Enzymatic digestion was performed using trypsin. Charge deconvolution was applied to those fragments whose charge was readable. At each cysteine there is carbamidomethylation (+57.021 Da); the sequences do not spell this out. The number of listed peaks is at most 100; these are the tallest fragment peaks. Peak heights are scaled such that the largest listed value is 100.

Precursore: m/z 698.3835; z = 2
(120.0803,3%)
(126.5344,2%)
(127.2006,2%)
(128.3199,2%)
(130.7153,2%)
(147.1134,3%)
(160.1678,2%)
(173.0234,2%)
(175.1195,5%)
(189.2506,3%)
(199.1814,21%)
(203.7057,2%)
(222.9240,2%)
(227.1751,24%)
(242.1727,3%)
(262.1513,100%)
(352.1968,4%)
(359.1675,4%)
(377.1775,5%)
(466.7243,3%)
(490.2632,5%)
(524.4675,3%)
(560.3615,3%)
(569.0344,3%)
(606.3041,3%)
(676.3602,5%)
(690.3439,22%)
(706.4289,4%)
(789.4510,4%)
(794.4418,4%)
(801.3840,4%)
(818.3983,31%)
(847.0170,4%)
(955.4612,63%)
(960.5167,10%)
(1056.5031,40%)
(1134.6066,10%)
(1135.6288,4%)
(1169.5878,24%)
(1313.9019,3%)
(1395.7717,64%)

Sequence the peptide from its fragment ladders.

Neutral mass 1394.752 Da (precursor m/z 698.3835, 2+).

y ions: C-terminus first, starting mass water plus a proton (19.018):
y1 175.1195: +156.1017 = R
y2 262.1513: +87.0318 = S
y3 377.1775: +115.0262 = tentatively D
y4 490.2632: +113.0857 = L/I
y6 690.3439: +200.0807 = perhaps A + E (order unknown)
y7 818.3983: +128.0544 = Q
y8 955.4612: +137.0629 = H
y9 1056.5031: +101.0419 = T
y10 1169.5878: +113.0847 = L/I
From the final y ion to the full peptide (MH+): 226.17 = tentatively L/I + L/I

Starting from a proton (1.007), the b series reads from the N-terminus:
b2 227.1751: +226.1678 = tentatively L/I + L/I
b ion 706.4289: +479.2538 = an unassigned stretch
b ion 1134.6066: +428.1777 = an unassigned stretch
Last b -> MH+ - H2O (whole peptide): 243.14 = perhaps R + S (order unknown)

Sequence with mass gaps: [gap 226.1678]LTHQ[gap 200.0807]L[gap 115.0262]SR. L is written for L/I.

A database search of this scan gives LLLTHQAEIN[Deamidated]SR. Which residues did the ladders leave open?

Gap 226.1678 -> LL (226.168)
Gap 200.0807 -> AE (200.080)
Gap 115.0262 -> N[Deamidated] (115.027)
Whole peptide: calculated 1394.752 Da, measured 1394.752.

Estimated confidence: 99%
Peak identities: 175.1195 -> y1, 199.1814 -> a2, 227.1751 -> b2, 262.1513 -> y2, 352.1968 -> LTH internal, 359.1675 -> y3-18, 377.1775 -> y3, 490.2632 -> y4, 560.3615 -> b5-18, 690.3439 -> y6, 706.4289 -> b6, 801.3840 -> y7-17, 818.3983 -> y7, 955.4612 -> y8, 1056.5031 -> y9, 1134.6066 -> b10, 1169.5878 -> y10